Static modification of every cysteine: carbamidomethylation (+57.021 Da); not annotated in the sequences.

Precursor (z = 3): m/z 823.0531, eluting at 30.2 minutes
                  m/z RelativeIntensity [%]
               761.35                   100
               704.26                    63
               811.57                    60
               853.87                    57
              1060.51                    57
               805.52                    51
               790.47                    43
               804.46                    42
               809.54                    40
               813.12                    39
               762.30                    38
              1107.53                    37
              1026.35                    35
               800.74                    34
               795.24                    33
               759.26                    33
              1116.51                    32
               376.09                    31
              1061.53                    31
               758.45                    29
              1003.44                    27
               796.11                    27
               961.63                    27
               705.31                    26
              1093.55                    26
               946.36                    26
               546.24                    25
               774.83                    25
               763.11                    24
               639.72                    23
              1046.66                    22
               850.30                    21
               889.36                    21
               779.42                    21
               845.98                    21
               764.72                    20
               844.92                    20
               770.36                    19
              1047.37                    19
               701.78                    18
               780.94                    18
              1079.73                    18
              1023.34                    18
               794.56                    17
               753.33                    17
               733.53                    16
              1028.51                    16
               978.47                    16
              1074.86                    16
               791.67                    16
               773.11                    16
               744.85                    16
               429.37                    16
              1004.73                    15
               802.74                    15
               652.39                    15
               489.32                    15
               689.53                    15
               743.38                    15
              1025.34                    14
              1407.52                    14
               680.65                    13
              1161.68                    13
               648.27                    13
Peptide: ASGIEGHVVQEGNEGGGGAGGTGLGGDK
Conf.: 0.99
Modified residues: none | Elemental formula: C99H159N33O41 | Explained intensity: 46% | Precursor neutral mass: 2466.137 Da
Assigned peaks:
376.09 → y4
489.32 → y5
546.24 → y6
761.35 → y9
889.36 → y11
946.36 → y12
1003.44 → y13
1060.51 → y14
680.65 → y17^2+
809.54 → y19^2+
770.36 → y26^3+
978.47 → b10
1107.53 → b11
639.72 → b13^2+
1407.52 → b14
853.87 → b19^2+
961.63 → b22^2+
1046.66 → b24^2+
1074.86 → b25^2+
743.38 → y9-H2O
780.94 → b17-H2O^2+
844.92 → b19-H2O^2+
652.39 → y16^2+ or b7
704.26 → y8 or b14^2+
762.30 → y9 isotope
1061.53 → y14 isotope

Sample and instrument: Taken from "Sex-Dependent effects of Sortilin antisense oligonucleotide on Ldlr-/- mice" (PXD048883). Biological source: Mus musculus. Digestion protease: trypsin. MS2 spectra: CID, acquired on Orbitrap Fusion Lumos. Expect fragment mass errors of up to 0.5 m/z.